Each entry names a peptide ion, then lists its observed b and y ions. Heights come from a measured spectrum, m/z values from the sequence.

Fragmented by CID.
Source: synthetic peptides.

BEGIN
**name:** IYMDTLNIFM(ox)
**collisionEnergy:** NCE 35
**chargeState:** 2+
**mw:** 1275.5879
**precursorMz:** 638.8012
# mass,I(rel),ion
277.155,138,b2
313.122,656,y2
408.195,72,b3
426.206,227,y3
523.222,150,b4
540.249,1000,y4
624.270,189,b5
653.333,141,y5
737.354,749,b6
754.380,94,y6
851.397,168,b7
869.407,118,y7
964.481,518,b8
1000.448,51,y8
1111.549,250,b9
END

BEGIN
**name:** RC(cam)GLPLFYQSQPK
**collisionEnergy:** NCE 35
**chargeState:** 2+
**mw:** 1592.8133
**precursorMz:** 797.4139
# mass,I(rel),ion
244.166,142,y2
317.139,4,b2
349.194,2,b6++
372.224,20,y3
374.160,28,b3
422.729,15,b7++
449.227,1,y7++
459.256,166,y4
487.245,186,b4
504.260,40,b8++
554.295,21,y9++
568.289,24,b9++
584.297,12,b5
587.315,53,y5
611.805,41,b10++
639.348,3,y11++
675.835,29,b11++
697.381,183,b6
719.363,19,y12++
724.361,44,b12++
750.378,135,y6
844.450,381,b7
897.446,76,y7
1007.513,218,b8
1010.531,16,y8
1107.583,225,y9
1135.572,219,b9
1220.667,16,y10
1222.604,136,b10
1277.689,19,y11
1350.662,1000,b11
1437.719,48,y12
1447.715,3,b12
END

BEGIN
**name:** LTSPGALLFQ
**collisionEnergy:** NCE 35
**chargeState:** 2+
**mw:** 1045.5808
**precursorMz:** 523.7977
# mass,I(rel),ion
147.076,11,y1
215.139,6,b2
294.145,1000,y2
302.171,46,b3
399.224,28,b4
407.229,469,y3
456.245,46,b5
591.350,45,y5
640.366,460,b7
648.372,15,y6
745.424,329,y7
753.451,294,b8
832.456,1,y8
900.519,174,b9
933.504,5,y9
END

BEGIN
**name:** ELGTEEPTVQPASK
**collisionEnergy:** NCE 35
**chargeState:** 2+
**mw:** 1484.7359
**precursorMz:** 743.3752
# mass,I(rel),ion
234.145,19,y2
243.134,6,b2
300.155,2,b3
305.182,8,y3
401.203,16,b4
402.235,520,y4
414.235,4,y8++
478.756,1,y9++
530.246,322,b5
530.293,322,y5
543.277,8,y10++
593.801,17,y11++
622.312,78,y12++
629.362,34,y6
659.288,148,b6
678.854,11,y13++
730.409,16,y7
756.341,5,b7
827.462,1000,y8
857.389,9,b8
956.457,529,b9
956.505,529,y9
1084.516,280,b10
1085.547,175,y10
1181.568,3,b11
1186.595,28,y11
1243.616,69,y12
1252.606,19,b12
1339.638,22,b13
END